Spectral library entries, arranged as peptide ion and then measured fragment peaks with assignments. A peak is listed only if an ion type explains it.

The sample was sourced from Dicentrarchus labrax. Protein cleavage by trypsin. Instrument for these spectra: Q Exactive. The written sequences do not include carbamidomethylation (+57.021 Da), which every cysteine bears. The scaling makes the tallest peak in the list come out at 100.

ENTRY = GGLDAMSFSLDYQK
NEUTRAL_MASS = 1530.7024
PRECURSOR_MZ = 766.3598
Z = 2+
120.081 49 (F immonium)
129.102 28 (y1-H2O)
130.086 20 (y1-NH3)
136.076 42 (Y immonium)
143.118 12 (GL-CO internal)
147.113 21 (y1)
159.076 7 (DA-CO internal)
171.113 13 (GL internal)
187.071 9 (DA internal)
200.139 12 (a3)
201.123 19 (SL internal)
207.112 8 (SF-CO internal)
228.134 33 (b3)
229.118 24 (LD internal)
235.108 12 (SF internal)
257.161 12 (y2-H2O)
258.145 26 (y2-NH3)
275.171 21 (y2)
286.139 23 (GLD internal)
292.129 16 (YQ internal)
300.155 9 (LDA internal)
316.150 17 (SLD internal)
322.140 8 (SFS internal)
325.151 10 (b4-H2O)
343.161 27 (b4)
386.201 18 (a5)
407.155 7 (DYQ internal)
414.197 22 (b5)
438.234 50 (y3)
463.218 7 (FSLD internal)
553.261 39 (y4)
666.347 17 (y5)
736.346 7 (y6-NH3)
753.378 52 (y6)
900.446 41 (y7)
987.479 100 (y8)
1118.520 45 (y9)
1189.557 20 (y10)
1304.581 17 (y11)
END
Estimated confidence: firm, 99%

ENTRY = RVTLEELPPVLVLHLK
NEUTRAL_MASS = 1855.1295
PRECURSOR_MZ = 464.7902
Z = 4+
129.102 11 (y1-H2O)
130.086 7 (y1-NH3)
147.113 15 (y1)
169.134 34 (PV-CO internal)
183.149 3 (LP-CO internal)
185.165 4 (VL-CO internal)
195.113 5 (PP internal)
197.129 27 (PV internal)
201.123 3 (VT internal)
211.144 4 (LP internal)
213.160 5 (VL internal)
215.139 8 (TL internal)
223.155 6 (LH-CO internal)
228.182 4 (a2)
231.097 3 (EE-CO internal)
241.082 7 (EE-H2O internal)
243.135 2 (LE internal)
251.150 15 (LH internal)
256.177 6 (b2)
259.093 9 (EE internal)
260.197 18 (y2)
294.181 10 (PPV internal)
310.213 10 (PVL internal)
329.230 6 (a3)
339.213 7 (b3-H2O)
339.228 5 (y9(3+))
350.218 5 (VLH internal)
357.224 23 (b3)
364.233 4 (LHL internal)
397.255 17 (y3)
407.265 16 (LPPV internal)
409.280 6 (PVLV internal)
442.314 23 (a4)
459.811 19 (y8(2+))
470.309 45 (b4)
506.336 9 (PPVLV internal)
508.337 51 (y9(2+))
510.340 16 (y4)
522.365 5 (PVLVL internal)
571.357 10 (a5)
582.323 3 (b5-NH3)
599.351 42 (b5)
609.409 20 (y5)
619.418 15 (PPVLVL internal)
659.423 7 (PVLVLH internal)
700.398 29 (a6)
710.385 7 (b6-H2O)
722.492 36 (y6)
728.393 100 (b6)
813.482 7 (a7)
821.560 14 (y7)
823.470 3 (b7-H2O)
841.478 14 (b7)
918.615 32 (y8)
1015.670 8 (y9)
END
Estimated confidence: firm, 99%